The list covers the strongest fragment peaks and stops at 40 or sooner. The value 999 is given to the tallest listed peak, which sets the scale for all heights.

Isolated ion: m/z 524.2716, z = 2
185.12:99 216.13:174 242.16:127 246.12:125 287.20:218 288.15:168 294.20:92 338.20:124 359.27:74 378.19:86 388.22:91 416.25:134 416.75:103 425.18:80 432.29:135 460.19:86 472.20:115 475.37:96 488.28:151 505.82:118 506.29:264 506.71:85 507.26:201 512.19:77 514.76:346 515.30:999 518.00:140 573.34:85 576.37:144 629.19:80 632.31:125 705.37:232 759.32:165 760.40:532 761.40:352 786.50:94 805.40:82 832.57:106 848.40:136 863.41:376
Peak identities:
- 185.12: b2
- 246.12: y2
- 388.22: y4
- 432.29: y9^2
- 472.20: b5
- 475.37: y5
- 515.30: p-H2O^2
- 573.34: b6
- 576.37: y6
- 632.31: a7
- 705.37: y7
- 759.32: y8-NH3
- 863.41: y9
Candidate: ALSAETSAAAR (99%)
Modifications: none; Theoretical neutral mass: 1046.5356 Da; Precursor mass error: -6.7 ppm; Explained intensity: 40%; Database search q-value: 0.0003; Taxon: Prymnesium parvum; Measured neutral mass: 1046.529 Da

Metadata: Source species: Prymnesium parvum. Experimental condition: strain: 12B1; material: lyophilized cell pellet; extract: tryptic peptides (urea/SDS lysate). Proteins were digested with trypsin. Acquisition details: instrument Orbitrap Fusion, fragmentation CID. Fragments were measured at unit resolution, so match them within 0.5 m/z.